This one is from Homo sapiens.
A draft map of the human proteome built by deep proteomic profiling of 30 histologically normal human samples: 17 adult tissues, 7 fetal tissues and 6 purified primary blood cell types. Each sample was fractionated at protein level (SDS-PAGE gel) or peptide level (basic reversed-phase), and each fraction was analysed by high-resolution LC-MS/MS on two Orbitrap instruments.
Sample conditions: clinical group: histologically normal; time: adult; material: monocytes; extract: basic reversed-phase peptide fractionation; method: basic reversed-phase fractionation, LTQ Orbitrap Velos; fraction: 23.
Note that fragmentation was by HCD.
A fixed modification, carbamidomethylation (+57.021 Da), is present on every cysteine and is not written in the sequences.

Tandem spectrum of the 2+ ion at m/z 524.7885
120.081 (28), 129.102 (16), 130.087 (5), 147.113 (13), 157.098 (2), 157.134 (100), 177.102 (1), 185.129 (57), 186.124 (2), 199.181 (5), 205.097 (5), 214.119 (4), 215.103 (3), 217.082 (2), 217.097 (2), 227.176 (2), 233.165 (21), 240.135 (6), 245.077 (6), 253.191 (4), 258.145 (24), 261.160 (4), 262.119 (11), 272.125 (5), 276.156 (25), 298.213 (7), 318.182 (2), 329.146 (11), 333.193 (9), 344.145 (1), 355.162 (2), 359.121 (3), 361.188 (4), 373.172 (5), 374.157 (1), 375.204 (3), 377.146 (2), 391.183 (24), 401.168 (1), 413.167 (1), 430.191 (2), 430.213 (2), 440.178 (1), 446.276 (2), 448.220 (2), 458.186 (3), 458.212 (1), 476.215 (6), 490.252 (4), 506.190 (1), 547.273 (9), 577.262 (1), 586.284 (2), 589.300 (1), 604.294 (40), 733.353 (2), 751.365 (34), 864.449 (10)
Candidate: ALLFGGVDEK
Est. probability: 99%
Modifications: none; Mass error: +2.3 ppm; Explained intensity: 91%; Backbone bonds with an ion: 8 of 9; Source protein: Proteasome subunit alpha type-5 (PSMA5, P28066); Protein positions: 140-149; Taxon: Homo sapiens; Residues whose order the peaks leave open: A1-L2
Ions assigned:
mz,ion
147.113,y1+
276.156,y2+
391.183,y3+
490.252,y4+
547.273,y5+
604.294,y6+
751.365,y7+
864.449,y8+
185.129,b2+
298.213,b3+
129.102,y1-H2O+
130.087,y1-NH3+
258.145,y2-H2O+
373.172,y3-H2O+
374.157,y3-NH3+
586.284,y6-H2O+
733.353,y7-H2O+
157.134,a2+
157.098,int GV
177.102,int FG-CO
199.181,int LL-CO
205.097,int FG
214.119,int GGV
215.103,int VD
217.082,int DE-CO
227.176,int LL
233.165,int LF-CO
245.077,int DE
261.160,int LF
262.119,int FGG
272.125,int GVD
318.182,int LFG
329.146,int GGVD
344.145,int VDE
361.188,int FGGV
375.204,int LFGG
401.168,int GVDE
120.081,F immonium